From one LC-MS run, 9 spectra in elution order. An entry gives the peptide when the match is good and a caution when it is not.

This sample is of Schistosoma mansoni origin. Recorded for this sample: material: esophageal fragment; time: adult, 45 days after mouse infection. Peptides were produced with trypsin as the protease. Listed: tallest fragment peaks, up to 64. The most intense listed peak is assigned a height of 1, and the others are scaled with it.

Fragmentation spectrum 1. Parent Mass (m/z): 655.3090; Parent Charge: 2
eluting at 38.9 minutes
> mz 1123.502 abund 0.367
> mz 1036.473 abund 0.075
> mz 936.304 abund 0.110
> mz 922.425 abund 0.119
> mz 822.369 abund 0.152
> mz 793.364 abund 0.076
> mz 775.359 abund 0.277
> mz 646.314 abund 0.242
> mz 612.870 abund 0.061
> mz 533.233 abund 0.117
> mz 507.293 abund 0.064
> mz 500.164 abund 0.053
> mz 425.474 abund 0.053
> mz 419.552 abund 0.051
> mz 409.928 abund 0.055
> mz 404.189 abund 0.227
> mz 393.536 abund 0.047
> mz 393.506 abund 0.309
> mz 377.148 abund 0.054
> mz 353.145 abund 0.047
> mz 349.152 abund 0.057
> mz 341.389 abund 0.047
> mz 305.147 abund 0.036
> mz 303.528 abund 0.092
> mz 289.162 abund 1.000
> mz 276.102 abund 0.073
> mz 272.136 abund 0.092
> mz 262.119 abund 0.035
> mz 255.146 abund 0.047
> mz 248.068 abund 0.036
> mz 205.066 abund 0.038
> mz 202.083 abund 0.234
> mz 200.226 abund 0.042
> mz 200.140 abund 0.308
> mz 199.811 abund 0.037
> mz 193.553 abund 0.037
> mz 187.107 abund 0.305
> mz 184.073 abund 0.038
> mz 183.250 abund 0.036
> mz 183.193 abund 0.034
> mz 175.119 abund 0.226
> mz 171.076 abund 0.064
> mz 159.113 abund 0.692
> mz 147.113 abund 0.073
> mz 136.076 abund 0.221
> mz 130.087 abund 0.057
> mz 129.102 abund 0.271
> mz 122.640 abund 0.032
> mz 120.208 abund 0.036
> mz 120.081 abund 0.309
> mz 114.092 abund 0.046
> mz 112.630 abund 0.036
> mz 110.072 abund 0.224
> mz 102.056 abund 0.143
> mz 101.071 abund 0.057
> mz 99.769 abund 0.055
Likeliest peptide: SVSNFEIEN(+0.98)NR
How sure: almost certain, 99%
Modified residues: deamidation on N9; Molecular formula: C54H84N16O22; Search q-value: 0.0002; Species: Schistosoma mansoni; Precursor neutral mass: 1308.603 Da
Fragment annotation: immonium E at 102.056, immonium F at 120.081, a2 at 159.113, y1 at 175.119, int(SN-H2O) at 184.073, b2 at 187.107, int(SN) at 202.083, int(NF) at 262.119, y2-NH3 at 272.136, y2 at 289.162, int(SNF) at 349.152, y3 at 404.189, y4 at 533.233, y5 at 646.314, y6 at 775.359, y7 at 922.425, y8 at 1036.473, y9 at 1123.502

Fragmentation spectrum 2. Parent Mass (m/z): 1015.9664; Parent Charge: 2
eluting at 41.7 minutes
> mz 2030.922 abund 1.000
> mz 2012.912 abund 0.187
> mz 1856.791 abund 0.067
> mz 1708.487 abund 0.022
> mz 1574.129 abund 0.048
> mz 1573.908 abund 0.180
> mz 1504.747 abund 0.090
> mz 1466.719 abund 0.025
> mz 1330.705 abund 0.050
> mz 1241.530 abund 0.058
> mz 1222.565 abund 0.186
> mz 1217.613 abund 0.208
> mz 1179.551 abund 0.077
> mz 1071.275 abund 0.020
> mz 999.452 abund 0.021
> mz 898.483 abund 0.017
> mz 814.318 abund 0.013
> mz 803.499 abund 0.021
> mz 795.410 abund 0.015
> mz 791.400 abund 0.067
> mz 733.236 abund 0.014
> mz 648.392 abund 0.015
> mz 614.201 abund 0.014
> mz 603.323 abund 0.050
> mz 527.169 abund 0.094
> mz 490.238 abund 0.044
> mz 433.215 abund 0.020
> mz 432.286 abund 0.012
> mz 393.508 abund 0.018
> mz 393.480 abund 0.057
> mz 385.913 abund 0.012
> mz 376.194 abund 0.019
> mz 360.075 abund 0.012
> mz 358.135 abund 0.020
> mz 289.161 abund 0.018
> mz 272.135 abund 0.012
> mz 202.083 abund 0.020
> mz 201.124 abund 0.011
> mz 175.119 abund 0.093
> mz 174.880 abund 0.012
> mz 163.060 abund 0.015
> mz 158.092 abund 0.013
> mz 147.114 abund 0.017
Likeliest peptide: NSSSESSIPLSESTIGGSNR with a sodium ion in place of a proton (+21.982 Da); the site is not settled
How sure: highly likely, 90%
Species: Schistosoma mansoni; Precursor neutral mass: 2029.918 Da
Fragment annotation: y1-NH3 at 158.092, y1 at 175.119, b2 at 202.083, y2-NH3 at 272.135, y2 at 289.161, b4-H2O at 358.135, y3 at 376.194, y4 at 433.215, y5 at 490.238, b5 at 527.169, y6 at 603.323, b6 at 614.201, y8 at 791.400, b8 at 814.318, y12 at 1217.613, y13 at 1330.705, y15 at 1504.747, b19 at 1856.791, p at 2030.922

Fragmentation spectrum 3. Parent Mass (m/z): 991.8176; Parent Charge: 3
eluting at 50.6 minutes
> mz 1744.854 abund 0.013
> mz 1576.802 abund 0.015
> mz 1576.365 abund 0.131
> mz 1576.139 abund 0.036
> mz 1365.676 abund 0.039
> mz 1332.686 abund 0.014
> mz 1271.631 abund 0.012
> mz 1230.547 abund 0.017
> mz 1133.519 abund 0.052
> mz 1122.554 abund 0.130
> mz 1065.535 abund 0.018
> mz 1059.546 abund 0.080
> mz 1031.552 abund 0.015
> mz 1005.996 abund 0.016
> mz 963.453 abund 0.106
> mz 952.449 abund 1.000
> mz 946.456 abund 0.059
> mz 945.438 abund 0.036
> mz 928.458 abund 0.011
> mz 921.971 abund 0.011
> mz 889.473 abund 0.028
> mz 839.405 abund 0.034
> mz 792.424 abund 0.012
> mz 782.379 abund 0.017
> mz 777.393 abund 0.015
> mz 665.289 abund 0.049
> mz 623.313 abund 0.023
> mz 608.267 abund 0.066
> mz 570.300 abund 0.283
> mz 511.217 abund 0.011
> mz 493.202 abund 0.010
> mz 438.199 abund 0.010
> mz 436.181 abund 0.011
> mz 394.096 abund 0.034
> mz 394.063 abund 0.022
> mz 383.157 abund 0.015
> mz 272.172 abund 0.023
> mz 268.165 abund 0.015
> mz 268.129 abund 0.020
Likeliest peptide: GLQGPP(+15.99)GPGGEP(+15.99)GP(+15.99)PGPSGPLGIP(+15.99)GPDGPSGPR
How sure: less likely, 15%
Other candidates: GLQGP(+15.99)PGPGGEP(+15.99)GPP(+15.99)GPSGPLGIP(+15.99)GPDGPSGPR (less likely, 15%)
The doubt is over which residue is modified.
Precursor neutral mass: 2972.431 Da
Fragment annotation (first sequence): int(GPP(+15.99)) at 268.129, int(GPL) at 268.165, y2 at 272.172, int(P(+15.99)GPD) at 383.157, int(P(+15.99)GP(+15.99)PG) at 438.199, int(P(+15.99)GPGGE) at 511.217, y6 at 570.300, b7 at 623.313, b9 at 777.393, y8 at 782.379, y9 at 839.405, b11-H2O at 945.438, y10 at 952.449, b11 at 963.453, y22^2 at 1005.996, y11 at 1065.535, y12 at 1122.554, b13 at 1133.519, y14 at 1332.686

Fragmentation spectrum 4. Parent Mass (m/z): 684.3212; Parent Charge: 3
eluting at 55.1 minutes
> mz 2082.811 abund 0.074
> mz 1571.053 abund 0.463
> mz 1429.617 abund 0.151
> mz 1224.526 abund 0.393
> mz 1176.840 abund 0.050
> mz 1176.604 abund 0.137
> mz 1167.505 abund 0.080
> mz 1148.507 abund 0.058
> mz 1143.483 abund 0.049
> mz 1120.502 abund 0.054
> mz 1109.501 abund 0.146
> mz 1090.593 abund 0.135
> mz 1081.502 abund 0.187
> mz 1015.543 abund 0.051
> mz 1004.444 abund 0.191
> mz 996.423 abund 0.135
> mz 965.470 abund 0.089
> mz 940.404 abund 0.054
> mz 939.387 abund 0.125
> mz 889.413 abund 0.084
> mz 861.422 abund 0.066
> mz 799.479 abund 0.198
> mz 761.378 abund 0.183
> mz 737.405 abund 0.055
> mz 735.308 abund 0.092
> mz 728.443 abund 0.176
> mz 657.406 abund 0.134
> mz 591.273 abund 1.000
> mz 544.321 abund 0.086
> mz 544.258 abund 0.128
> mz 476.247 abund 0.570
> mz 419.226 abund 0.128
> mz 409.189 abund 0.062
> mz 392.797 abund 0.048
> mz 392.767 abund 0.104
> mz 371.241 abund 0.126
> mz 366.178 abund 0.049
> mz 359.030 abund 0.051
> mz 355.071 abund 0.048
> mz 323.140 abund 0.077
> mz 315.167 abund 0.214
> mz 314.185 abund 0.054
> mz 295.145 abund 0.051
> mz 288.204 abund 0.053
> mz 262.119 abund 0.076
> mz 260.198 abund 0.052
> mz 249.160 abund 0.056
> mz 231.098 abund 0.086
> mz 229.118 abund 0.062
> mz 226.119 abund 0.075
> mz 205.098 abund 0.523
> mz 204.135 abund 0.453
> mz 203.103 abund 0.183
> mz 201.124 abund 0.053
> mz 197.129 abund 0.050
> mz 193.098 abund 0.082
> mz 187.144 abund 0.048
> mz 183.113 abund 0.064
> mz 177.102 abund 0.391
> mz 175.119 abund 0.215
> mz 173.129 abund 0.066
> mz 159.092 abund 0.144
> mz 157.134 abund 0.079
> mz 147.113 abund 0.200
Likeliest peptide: FGFGYGADRDGFGIN(+0.98)GSQGK
How sure: highly likely, 90%
Modified residues: deamidation on N15; Molecular formula: C91H127N25O30; Precursor neutral mass: 2049.942 Da
Fragment annotation: y1 at 147.113, a2 at 177.102, int(IN(+0.98)-CO) at 201.124, y2 at 204.135, b2 at 205.098, int(IN(+0.98)) at 229.118, int(GFG) at 262.119, y3-H2O at 314.185, y3-NH3 at 315.167, b4 at 409.189, y4 at 419.226, y5 at 476.247, y6 at 591.273, y8 at 761.378, y10 at 965.470, b11 at 1143.483

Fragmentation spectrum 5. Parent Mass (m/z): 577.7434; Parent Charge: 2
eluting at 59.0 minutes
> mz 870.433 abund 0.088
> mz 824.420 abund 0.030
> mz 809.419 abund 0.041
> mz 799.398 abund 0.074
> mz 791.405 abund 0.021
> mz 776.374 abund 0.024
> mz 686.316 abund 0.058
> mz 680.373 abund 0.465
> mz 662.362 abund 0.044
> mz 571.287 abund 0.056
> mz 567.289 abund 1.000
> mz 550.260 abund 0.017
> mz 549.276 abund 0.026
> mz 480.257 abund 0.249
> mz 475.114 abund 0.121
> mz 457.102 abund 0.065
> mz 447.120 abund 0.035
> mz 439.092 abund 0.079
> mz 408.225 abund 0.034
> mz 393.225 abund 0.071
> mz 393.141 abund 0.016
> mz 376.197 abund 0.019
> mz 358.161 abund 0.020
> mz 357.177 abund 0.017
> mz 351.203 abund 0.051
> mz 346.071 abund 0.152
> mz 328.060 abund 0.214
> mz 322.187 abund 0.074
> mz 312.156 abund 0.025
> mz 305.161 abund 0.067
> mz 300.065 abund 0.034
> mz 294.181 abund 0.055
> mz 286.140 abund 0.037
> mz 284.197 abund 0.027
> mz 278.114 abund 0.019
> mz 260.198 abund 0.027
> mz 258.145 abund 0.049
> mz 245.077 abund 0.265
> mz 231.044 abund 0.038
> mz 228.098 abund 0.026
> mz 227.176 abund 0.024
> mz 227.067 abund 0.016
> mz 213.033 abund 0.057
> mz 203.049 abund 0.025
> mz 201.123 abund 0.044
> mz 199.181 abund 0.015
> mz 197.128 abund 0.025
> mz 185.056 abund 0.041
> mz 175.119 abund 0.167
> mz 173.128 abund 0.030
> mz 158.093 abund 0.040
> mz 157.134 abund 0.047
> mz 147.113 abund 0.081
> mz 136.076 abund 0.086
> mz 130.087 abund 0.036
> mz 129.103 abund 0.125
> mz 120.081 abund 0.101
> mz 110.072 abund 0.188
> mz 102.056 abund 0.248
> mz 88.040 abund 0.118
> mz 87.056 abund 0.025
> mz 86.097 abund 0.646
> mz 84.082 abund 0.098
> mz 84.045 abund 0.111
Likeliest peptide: C(+39.99)SDELSSAFR
How sure: more likely than not, 75%
Precursor neutral mass: 1153.472 Da
Fragment annotation: immonium E-H2O at 84.045, immonium L/I at 86.097, immonium D at 88.040, immonium E at 102.056, immonium F at 120.081, y1-NH3 at 158.093, int(LS-CO) at 173.128, y1 at 175.119, int(LS) at 201.123, a2 at 203.049, b2-H2O at 213.033, int(DE-H2O) at 227.067, b2 at 231.044, int(DE) at 245.077, y2-NH3 at 305.161, y2 at 322.187, b3-H2O at 328.060, b3 at 346.071, int(DEL) at 358.161, y3-NH3 at 376.197, y3 at 393.225, a4 at 447.120, b4-H2O at 457.102, b4 at 475.114, y4 at 480.257, y5-H2O at 549.276, y5-NH3 at 550.260, y5 at 567.289, y6-H2O at 662.362, y6 at 680.373, y7-H2O at 791.405, y7 at 809.419

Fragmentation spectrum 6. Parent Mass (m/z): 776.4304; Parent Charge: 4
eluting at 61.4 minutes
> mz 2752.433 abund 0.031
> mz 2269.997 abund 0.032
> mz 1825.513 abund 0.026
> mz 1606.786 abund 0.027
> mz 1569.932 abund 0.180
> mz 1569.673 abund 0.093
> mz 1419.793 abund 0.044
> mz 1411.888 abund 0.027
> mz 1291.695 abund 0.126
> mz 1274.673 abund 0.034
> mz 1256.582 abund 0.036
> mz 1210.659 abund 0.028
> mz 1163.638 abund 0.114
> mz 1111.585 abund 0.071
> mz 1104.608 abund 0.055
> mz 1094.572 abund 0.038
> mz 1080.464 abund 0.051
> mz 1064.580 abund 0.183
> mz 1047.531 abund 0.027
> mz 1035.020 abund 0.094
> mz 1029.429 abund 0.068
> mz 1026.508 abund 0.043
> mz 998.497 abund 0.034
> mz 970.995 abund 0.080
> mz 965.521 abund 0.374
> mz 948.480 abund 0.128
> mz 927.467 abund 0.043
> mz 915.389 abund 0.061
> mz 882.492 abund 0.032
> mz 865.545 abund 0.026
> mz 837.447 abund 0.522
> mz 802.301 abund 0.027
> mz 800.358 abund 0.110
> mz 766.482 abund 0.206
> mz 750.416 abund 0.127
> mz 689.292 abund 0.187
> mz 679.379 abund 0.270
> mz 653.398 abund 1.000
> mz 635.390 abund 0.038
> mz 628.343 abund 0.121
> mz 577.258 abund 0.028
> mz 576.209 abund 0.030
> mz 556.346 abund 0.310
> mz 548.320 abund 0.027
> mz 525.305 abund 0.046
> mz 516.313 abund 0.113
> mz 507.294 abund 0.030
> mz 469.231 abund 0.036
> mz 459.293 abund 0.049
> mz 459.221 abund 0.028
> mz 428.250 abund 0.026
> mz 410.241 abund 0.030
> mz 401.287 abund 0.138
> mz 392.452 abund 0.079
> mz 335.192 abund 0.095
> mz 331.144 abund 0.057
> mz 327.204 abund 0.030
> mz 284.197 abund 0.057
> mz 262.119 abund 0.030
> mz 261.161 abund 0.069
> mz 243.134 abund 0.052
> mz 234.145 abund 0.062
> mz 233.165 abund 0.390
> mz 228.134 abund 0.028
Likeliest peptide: IGILEENLTQVQPHSLYSDVVLPPPSKK isolated at M+1
How sure: highly likely, 90%
Modified residues: none; Molecular formula: C141H229N35O43; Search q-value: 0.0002; Species: Schistosoma mansoni; Precursor neutral mass: 3101.692 Da (M+1 peak)
Fragment annotation: b3 at 284.197, y6^2 at 327.204, int(PPSK) at 410.241, y4 at 459.293, int(PPPSK) at 507.294, y5 at 556.346, y6-H2O at 635.390, y6 at 653.398, y7 at 766.482, y8 at 865.545, b8 at 882.492, b9-H2O at 965.521, b10-NH3 at 1094.572, b10 at 1111.585, b11 at 1210.659

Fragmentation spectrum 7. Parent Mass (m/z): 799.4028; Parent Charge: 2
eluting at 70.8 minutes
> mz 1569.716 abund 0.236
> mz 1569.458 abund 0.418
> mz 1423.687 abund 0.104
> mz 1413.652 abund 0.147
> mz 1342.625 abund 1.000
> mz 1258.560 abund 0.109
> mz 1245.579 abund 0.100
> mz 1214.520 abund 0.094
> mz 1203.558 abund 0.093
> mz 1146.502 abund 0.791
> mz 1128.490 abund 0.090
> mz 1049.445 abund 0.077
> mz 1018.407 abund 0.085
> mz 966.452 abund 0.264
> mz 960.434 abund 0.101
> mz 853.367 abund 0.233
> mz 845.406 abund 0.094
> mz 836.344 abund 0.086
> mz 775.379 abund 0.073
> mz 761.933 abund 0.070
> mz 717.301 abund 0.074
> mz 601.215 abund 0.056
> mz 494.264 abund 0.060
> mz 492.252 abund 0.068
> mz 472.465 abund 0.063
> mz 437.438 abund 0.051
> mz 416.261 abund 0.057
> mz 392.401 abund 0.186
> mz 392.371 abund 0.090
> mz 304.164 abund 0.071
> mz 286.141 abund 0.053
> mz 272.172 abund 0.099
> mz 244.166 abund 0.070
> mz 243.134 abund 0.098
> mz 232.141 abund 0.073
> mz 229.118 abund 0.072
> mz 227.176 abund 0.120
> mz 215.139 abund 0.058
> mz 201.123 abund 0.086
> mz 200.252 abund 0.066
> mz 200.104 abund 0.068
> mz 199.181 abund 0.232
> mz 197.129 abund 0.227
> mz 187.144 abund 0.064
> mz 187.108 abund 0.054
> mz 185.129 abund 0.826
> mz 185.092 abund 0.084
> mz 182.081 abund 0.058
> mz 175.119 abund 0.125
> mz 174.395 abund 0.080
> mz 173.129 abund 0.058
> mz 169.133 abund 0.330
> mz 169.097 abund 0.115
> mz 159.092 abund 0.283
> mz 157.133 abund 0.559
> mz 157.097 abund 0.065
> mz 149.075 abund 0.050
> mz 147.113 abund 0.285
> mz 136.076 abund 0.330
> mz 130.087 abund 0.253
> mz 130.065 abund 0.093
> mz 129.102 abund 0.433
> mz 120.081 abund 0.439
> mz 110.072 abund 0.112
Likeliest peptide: ALAPVWDELGETFK with a sodium ion in place of a proton (+21.982 Da); the site is not settled
How sure: highly likely, 90%
Precursor neutral mass: 1596.791 Da
Fragment annotation: immonium F at 120.081, y1-H2O at 129.102, y1-NH3 at 130.087, y1 at 147.113, a2 at 157.133, immonium W at 159.092, int(AP) at 169.097, int(PV-CO) at 169.133, b2 at 185.129, int(PV) at 197.129, y7 at 845.406, y8 at 960.434, y9-H2O at 1128.490, y9 at 1146.502, b11 at 1203.558, y10 at 1245.579, y11 at 1342.625, y12 at 1413.652

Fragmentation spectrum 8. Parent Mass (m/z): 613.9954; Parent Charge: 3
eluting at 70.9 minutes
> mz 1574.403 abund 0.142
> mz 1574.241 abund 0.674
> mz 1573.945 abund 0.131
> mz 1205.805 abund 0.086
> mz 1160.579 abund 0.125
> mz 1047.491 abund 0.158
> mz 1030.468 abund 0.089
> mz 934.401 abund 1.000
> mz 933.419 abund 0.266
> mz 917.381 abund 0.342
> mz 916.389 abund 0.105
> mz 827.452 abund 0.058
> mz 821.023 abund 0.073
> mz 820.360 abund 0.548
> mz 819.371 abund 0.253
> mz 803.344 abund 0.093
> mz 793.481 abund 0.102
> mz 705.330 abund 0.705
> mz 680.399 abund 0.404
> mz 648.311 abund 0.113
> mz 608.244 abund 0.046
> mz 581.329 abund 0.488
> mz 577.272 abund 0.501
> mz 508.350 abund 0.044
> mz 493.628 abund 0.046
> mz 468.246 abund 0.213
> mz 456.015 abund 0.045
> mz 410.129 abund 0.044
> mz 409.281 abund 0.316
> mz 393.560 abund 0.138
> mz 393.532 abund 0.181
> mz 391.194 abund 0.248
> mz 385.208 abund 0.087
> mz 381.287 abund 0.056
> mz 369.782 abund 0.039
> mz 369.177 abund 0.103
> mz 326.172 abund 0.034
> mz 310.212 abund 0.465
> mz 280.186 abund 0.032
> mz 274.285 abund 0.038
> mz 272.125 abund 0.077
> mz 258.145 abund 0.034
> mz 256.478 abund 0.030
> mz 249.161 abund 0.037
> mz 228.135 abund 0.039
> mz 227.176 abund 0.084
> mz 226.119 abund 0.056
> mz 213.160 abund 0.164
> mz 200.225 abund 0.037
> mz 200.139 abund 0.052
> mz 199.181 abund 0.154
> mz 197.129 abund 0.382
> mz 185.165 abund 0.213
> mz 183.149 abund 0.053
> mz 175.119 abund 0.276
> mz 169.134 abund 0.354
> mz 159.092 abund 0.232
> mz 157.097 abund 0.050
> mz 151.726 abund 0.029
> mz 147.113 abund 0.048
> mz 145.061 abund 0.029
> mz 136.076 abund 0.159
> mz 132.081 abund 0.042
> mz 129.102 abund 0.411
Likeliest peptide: VGDPVIVLLNN(+0.98)GAWSER
How sure: almost certain, 98%
Modified residues: deamidation on N11; Molecular formula: C82H130N22O26; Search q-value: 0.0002; Precursor neutral mass: 1838.964 Da
Fragment annotation: a2 at 129.102, b2 at 157.097, immonium W at 159.092, int(PV-CO) at 169.134, y1 at 175.119, int(VI-CO) at 185.165, int(PV) at 197.129, int(LL-CO) at 199.181, int(LN-CO) at 200.139, int(VI) at 213.160, int(LL) at 227.176, int(LN) at 228.135, b3 at 272.125, int(PVI) at 310.212, b4 at 369.177, y3 at 391.194, int(PVIV) at 409.281, b5 at 468.246, y4 at 577.272, b6 at 581.329, y5 at 648.311, b7 at 680.399, y6 at 705.330, b8 at 793.481, y7 at 820.360, y8-H2O at 916.389, y8-NH3 at 917.381, y8 at 934.401, y9-NH3 at 1030.468, y9 at 1047.491, y10 at 1160.579

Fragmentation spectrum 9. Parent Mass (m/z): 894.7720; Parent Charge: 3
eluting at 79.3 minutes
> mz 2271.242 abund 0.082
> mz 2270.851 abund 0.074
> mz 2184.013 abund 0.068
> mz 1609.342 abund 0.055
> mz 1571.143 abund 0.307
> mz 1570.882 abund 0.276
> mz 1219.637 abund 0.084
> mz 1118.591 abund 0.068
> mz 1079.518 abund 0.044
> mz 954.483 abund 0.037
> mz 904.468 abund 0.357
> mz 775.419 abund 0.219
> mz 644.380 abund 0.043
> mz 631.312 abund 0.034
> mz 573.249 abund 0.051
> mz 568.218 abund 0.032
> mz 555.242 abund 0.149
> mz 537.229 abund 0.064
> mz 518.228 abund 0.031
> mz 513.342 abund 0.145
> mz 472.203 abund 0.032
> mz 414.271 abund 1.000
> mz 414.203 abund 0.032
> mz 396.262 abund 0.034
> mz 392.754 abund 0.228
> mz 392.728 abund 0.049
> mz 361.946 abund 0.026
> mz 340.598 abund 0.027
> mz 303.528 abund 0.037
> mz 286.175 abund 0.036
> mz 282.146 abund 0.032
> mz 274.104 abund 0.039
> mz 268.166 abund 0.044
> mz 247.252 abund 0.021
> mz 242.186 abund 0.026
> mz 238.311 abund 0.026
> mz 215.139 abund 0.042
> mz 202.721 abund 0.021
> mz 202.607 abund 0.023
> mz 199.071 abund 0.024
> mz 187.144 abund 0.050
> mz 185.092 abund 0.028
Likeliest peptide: N(+0.98)GTPTTPAYNSTGSITTIEMMVPGLK
How sure: highly likely, 85%
Modified residues: deamidation on N1; Molecular formula: C115H188N28O41S2; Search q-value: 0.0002; Precursor neutral mass: 2681.294 Da
Fragment annotation: int(IT-CO) at 187.144, int(IT) at 215.139, y2-H2O at 242.186, int(PGL) at 268.166, b3 at 274.104, y4-H2O at 396.262, y4 at 414.271, b5 at 472.203, y5 at 513.342, b6-H2O at 555.242, b6 at 573.249, int(PTTPAY) at 631.312, y6 at 644.380, y7 at 775.419, y8 at 904.468, y10 at 1118.591, y11 at 1219.637